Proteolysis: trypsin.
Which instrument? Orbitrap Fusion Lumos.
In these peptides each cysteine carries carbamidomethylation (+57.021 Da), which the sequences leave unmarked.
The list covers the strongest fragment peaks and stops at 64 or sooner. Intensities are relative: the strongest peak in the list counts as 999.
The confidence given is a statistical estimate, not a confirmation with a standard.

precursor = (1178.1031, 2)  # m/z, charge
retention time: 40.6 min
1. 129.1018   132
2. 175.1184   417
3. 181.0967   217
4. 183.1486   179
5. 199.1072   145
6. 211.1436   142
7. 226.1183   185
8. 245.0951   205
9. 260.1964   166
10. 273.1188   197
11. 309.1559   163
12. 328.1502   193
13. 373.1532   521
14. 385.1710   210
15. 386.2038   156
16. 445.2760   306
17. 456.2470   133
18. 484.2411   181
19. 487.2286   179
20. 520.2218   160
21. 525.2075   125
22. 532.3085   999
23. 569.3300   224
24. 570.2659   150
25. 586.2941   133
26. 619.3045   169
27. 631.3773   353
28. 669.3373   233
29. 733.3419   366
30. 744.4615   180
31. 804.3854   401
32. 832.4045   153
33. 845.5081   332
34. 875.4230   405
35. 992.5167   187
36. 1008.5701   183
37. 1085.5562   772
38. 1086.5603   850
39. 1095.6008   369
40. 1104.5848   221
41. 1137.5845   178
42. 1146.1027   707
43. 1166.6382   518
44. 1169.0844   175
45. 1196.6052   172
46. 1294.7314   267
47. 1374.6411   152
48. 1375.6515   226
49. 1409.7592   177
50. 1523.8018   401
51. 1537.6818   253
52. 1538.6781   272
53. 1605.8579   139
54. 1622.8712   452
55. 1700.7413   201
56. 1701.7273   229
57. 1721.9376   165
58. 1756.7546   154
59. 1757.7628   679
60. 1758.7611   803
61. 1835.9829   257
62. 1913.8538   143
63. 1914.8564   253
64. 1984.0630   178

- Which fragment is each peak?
  129.10: y1-H2O, 181.10: b2-CH4SO, 245.10: b2, 260.20: y2, 273.12: internal SGQ, 309.16: b3-CH4SO, 373.15: b3, 386.20: internal SGQL, 445.28: y4, 487.23: internal PQFN, 520.22: b4, 532.31: y5, 570.27: b5-CH4SO, 586.29: internal PQFNV, 631.38: y6, 669.34: b6-CH4SO, 744.46: y7, 832.40: b7, 845.51: y8, 1008.57: y9, 1095.60: y10, 1104.58: y20^2, 1146.10: parent-CH4SO^2, 1166.64: y11, 1196.61: b11-CH4SO, 1294.73: y12, 1409.76: y13, 1523.80: y14, 1605.86: y15-NH3, 1622.87: y15, 1721.94: y16, 1835.98: y17

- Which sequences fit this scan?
  M[+15.9949]PQFNVVNDKASYTLVSGQLK, 99%

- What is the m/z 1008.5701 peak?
  Ion: y9. m/z: 1008.5701. Corresponds to the last 9 residues (YTLVSGQLK), charge 1+.

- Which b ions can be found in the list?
  b2, b3, b4 and b7.

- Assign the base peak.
  Assignment for m/z 532.3085: y5, i.e. the last 5 residues (SGQLK), charge 1+.